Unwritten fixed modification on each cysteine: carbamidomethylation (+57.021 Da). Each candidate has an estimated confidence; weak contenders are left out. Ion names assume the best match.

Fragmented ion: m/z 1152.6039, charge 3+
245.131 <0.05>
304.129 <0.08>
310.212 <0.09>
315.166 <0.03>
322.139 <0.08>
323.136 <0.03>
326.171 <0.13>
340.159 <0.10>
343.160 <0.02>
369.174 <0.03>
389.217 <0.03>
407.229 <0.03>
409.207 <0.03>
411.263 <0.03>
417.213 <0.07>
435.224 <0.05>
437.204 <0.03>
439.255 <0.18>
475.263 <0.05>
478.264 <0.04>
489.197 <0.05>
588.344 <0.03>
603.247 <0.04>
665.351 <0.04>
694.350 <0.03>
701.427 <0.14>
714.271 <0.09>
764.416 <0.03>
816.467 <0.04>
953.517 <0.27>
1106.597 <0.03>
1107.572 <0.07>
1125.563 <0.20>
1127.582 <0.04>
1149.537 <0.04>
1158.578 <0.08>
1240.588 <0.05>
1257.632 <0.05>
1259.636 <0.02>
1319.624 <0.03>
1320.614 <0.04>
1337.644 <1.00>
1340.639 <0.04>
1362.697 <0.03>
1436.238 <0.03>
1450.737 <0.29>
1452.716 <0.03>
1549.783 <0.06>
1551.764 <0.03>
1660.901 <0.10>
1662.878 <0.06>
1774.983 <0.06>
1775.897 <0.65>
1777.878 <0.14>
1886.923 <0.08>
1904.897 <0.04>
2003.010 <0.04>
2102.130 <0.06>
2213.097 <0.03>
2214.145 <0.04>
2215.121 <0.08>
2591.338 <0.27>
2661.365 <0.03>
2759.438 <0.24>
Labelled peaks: nothing assigned
Proposed peptide: no reliable match
Precursor neutral mass: 3454.790 Da

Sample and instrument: Species of origin: Schistosoma mansoni. Sample details: material: male posterior third (back end); time: adult, 45 days after mouse infection; sex: male. Digestion: trypsin.